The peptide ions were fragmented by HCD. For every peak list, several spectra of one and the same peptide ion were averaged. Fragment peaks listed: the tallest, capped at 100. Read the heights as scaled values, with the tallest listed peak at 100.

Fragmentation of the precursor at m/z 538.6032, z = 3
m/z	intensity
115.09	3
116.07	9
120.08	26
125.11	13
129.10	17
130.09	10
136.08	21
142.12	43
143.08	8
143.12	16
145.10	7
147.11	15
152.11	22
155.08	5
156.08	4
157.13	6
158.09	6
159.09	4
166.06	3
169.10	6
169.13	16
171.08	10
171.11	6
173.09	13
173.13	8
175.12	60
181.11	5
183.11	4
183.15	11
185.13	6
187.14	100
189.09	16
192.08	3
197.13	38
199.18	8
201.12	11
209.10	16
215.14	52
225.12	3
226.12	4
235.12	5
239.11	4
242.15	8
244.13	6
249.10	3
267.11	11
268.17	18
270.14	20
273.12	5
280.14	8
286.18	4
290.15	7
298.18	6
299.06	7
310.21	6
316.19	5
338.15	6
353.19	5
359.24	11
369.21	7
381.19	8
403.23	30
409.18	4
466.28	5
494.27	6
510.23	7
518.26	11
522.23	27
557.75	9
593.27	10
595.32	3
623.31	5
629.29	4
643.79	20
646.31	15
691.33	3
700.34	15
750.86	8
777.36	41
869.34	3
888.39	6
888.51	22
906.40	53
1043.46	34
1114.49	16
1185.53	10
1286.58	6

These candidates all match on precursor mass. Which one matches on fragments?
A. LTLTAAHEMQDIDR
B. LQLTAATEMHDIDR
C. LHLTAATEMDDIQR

LTLTAAHEMQDIDR, option A. Number of matched b and y ions: 18 for A, 6 for B and 5 for C.

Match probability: 99%
Ion assignments:
a2: 187.14
y1: 175.12
y7: 906.40
b2: 215.14
y6: 777.36
b2-H2O: 197.13
y8: 1043.46
y3: 403.23
y8²⁺: 522.23
y11²⁺: 643.79
internal-LTA-H2O: 268.17
y9: 1114.49
internal-AH: 209.10
y5: 646.31
y12²⁺: 700.34
internal-TA: 173.09
internal-HE: 267.11
y4: 518.26
y10: 1185.53
y10²⁺: 593.27
y9²⁺: 557.75
y13²⁺: 750.86
internal-TAAH: 381.19
internal-AA: 143.08
internal-AAH: 280.14
y2: 290.15
internal-TA-CO: 145.10
y11: 1286.58
b3-H2O: 310.21
internal-AHE: 338.15
y1-NH3: 158.09
internal-TLT-H2O: 298.18
y7-H2O: 888.39
internal-TAA: 244.13
internal-AH-CO: 181.11
internal-TLT: 316.19
y2-NH3: 273.12
internal-TA-H2O: 155.08
internal-AAHE: 409.18
internal-TAA-H2O: 226.12
internal-HE-CO: 239.11
y5-NH3: 629.29
internal-LTA: 286.18
internal-HE-H2O: 249.10
internal-AA-CO: 115.09
y12-H2O²⁺: 691.33